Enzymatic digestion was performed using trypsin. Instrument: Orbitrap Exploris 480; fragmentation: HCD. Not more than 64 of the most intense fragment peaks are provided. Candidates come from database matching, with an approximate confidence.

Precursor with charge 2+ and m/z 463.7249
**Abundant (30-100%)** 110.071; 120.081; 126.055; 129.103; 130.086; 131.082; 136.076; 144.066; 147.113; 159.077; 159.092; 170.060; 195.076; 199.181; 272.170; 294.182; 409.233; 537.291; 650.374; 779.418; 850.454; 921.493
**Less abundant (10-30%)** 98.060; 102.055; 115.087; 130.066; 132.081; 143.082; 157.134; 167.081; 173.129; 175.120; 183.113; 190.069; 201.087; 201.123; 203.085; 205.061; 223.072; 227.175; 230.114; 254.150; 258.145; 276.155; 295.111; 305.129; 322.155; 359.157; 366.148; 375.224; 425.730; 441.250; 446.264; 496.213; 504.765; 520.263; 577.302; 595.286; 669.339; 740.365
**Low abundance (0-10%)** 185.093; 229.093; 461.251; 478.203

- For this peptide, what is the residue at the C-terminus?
  K = lysine.

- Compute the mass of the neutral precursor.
  925.435 Da. Working: subtract the proton mass 1.00728 from the m/z, then multiply by 2.

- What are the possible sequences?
  WYMAVEK
Probability correct: 99%

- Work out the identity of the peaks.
  159.092 → imm W
147.113 → y1
129.103 → y1-H2O
130.086 → y1-NH3
136.076 → imm Y
740.365 → y6
446.264 → y4
577.302 → y5
258.145 → y2-H2O
276.155 → y2
102.055 → imm E
366.148 → internal-YMA
322.155 → a2
375.224 → y3

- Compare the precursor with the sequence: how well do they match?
  The theoretical value, m/z 463.7257, yields a relative error of -1.6 ppm.

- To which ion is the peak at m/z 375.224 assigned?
  The peak at m/z 375.224 is assigned to y3, which represents the last 3 residues (VEK), charge 1+.

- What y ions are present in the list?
  y1, y2, y3, y4, y5 and y6.

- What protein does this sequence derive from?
  Neutral ceramidase (A0A8R2HNY3), residues 613 to 619 (shared; other genes: 1).